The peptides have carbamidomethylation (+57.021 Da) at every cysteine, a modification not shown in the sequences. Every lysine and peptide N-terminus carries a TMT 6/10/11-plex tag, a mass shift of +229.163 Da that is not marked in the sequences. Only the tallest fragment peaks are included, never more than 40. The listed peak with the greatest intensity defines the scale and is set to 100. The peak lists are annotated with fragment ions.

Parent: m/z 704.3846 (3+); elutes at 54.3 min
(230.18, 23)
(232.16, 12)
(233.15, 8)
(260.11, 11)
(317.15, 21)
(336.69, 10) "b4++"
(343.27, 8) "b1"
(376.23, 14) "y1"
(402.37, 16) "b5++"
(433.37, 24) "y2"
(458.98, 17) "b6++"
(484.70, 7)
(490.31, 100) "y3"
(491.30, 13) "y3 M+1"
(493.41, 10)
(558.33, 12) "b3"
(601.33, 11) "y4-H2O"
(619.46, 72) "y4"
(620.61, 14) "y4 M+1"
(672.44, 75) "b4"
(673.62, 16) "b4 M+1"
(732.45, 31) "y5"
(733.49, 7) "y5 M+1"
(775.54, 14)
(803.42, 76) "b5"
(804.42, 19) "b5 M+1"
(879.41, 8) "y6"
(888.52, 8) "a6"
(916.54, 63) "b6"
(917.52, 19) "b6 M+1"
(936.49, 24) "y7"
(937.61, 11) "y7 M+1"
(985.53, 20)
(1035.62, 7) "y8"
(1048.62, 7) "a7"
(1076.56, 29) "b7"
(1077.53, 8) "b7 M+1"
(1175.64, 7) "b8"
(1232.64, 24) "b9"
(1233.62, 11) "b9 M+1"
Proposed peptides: {"ITNNMICVGFLEGGK": "99%"}
PTMs: only the fixed ones; Chemical formula: C87[13C]8H157N21[15N]2O26S2; Calculated mass: 2110.1321 Da; Mass error: -0.0 ppm; Explained intensity: 86%; Bonds covered: 13 of 14

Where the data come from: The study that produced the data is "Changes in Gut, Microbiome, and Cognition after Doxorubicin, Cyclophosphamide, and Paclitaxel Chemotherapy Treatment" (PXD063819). organism=Mus musculus. The enzyme used for digestion was trypsin. Spectrometer: Orbitrap Eclipse. Fragment tolerance: 0.5 m/z.